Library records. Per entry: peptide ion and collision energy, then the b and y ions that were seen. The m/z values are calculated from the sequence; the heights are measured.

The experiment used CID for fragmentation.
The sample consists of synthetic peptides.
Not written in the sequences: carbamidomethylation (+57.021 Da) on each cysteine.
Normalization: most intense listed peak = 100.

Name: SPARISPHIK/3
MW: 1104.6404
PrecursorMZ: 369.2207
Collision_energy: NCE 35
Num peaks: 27
147.113 4 y1
185.092 10 b2
199.132 1 y3²⁺
206.619 3 b4²⁺
247.658 6 y4²⁺
256.129 1 b3
260.197 5 y2
263.161 6 b5²⁺
291.174 3 y5²⁺
306.677 23 b6²⁺
347.716 1 y6²⁺
355.203 2 b7²⁺
397.256 3 y3
412.230 3 b4
423.733 16 b8²⁺
425.767 5 y7²⁺
461.285 100 y8²⁺
480.275 11 b9²⁺
494.309 26 y4
509.811 73 y9²⁺
525.314 4 b5
581.341 4 y5
612.346 3 b6
694.425 1 y6
709.399 1 b7
846.458 1 b8
850.526 1 y7

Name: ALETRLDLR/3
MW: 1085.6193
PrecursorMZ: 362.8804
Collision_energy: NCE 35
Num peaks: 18
175.119 1 y1
185.128 16 b2
202.119 1 y3²⁺
286.164 1 b5²⁺
288.203 2 y2
314.171 1 b3
336.711 1 y5²⁺
342.706 2 b6²⁺
387.235 14 y6²⁺
400.219 1 b7²⁺
403.230 1 y3
415.219 1 b4
451.756 100 y7²⁺
456.761 1 b8²⁺
508.298 9 y8²⁺
516.314 1 y4
571.320 1 b5
684.404 1 b6

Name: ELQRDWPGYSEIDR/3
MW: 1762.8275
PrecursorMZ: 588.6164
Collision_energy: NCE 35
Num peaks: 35
175.119 2 y1
202.119 1 y3²⁺
243.134 1 b2
264.150 1 b4²⁺
266.640 1 y4²⁺
290.146 4 y2
310.156 2 y5²⁺
321.664 1 b5²⁺
371.193 1 b3
391.688 30 y6²⁺
403.230 18 y3
414.704 10 b6²⁺
420.198 1 y7²⁺
463.230 8 b7²⁺
468.725 100 y8²⁺
491.741 7 b8²⁺
527.294 6 b4
532.273 16 y4
573.272 32 b9²⁺
616.788 5 b10²⁺
619.278 39 y10²⁺
619.305 39 y5
642.321 3 b5
681.310 13 b11²⁺
697.328 3 y11²⁺
737.852 2 b12²⁺
761.358 9 y12²⁺
782.368 9 y6
817.900 1 y13²⁺
828.400 13 b6
839.389 20 y7
925.453 1 b7
936.442 30 y8
982.474 1 b8
1145.537 1 b9

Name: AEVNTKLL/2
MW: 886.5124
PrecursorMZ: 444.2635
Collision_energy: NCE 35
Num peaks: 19
132.102 8 y1
201.087 55 b2
237.668 1 y4²⁺
245.186 15 y2
294.689 1 y5²⁺
300.155 18 b3
322.174 1 b6²⁺
344.224 15 y6²⁺
373.281 6 y3
378.716 14 b7²⁺
408.745 3 y7²⁺
414.198 6 b4
474.329 12 y4
515.246 6 b5
588.372 57 y5
643.341 20 b6
687.440 100 y6
756.425 63 b7
816.483 1 y7

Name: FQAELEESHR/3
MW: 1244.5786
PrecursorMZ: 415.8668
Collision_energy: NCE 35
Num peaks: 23
156.593 1 y2²⁺
175.119 1 y1
200.109 1 y3²⁺
264.630 1 y4²⁺
276.134 16 b2
312.178 2 y2
329.151 1 y5²⁺
347.171 1 b3
385.693 7 y6²⁺
399.210 5 y3
450.215 4 y7²⁺
485.733 100 y8²⁺
528.253 6 y4
536.241 1 b9²⁺
549.762 7 y9²⁺
589.298 2 b5
657.295 2 y5
718.341 1 b6
770.379 2 y6
847.383 1 b7
899.422 1 y7
934.415 1 b8
970.459 1 y8

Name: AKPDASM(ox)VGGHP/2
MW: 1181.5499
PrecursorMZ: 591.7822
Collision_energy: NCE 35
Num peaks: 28
200.139 10 b2
253.130 1 y2
297.192 1 b3
310.151 1 y3
350.658 1 y7²⁺
359.165 1 b7²⁺
367.172 3 y4
386.176 1 y8²⁺
408.700 1 b8²⁺
412.219 3 b4
437.210 1 b9²⁺
443.690 1 y9²⁺
466.241 2 y5
483.256 4 b5
492.216 100 y10²⁺
534.251 49 b11²⁺
556.264 3 y11²⁺
570.288 1 b6
613.276 1 y6
700.308 4 y7
717.324 1 b7
771.345 7 y8
816.392 3 b8
873.413 1 b9
886.372 3 y9
930.435 1 b10
983.425 88 y10
1067.494 6 b11

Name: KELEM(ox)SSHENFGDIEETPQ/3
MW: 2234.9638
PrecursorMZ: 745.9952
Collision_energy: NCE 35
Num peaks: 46
244.129 9 y2
258.145 1 b2
324.157 1 b5²⁺
345.177 1 y3
371.229 1 b3
411.189 1 b7²⁺
474.219 1 y4
479.719 1 b8²⁺
500.271 1 b4
544.240 1 b9²⁺
601.261 1 b10²⁺
603.262 1 y5
647.307 1 b5
674.796 2 b11²⁺
703.306 1 b12²⁺
716.346 1 y6
734.339 4 b6
751.823 1 y13²⁺
760.820 2 b13²⁺
795.339 1 y14²⁺
817.362 5 b14²⁺
821.371 1 b7
831.373 1 y7
868.857 1 y15²⁺
881.883 6 b15²⁺
888.395 1 y8
933.378 1 y16²⁺
946.404 12 b16²⁺
958.430 1 b8
989.920 1 y17²⁺
996.928 100 b17²⁺
1035.463 1 y9
1045.455 4 b18²⁺
1054.442 1 y18²⁺
1087.472 1 b9
1149.506 1 y10
1201.515 1 b10
1278.548 1 y11
1348.584 1 b11
1415.607 1 y12
1502.639 1 y13
1520.632 1 b13
1589.671 1 y14
1633.716 1 b14
1736.707 1 y15
1762.759 1 b15

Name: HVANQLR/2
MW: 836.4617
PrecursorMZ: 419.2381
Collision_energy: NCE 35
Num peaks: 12
175.119 12 y1
237.135 35 b2
288.203 5 y2
301.174 2 y5²⁺
308.172 1 b3
332.182 2 b6²⁺
350.709 1 y6²⁺
530.305 7 y4
550.273 3 b5
601.342 100 y5
663.357 6 b6
700.410 19 y6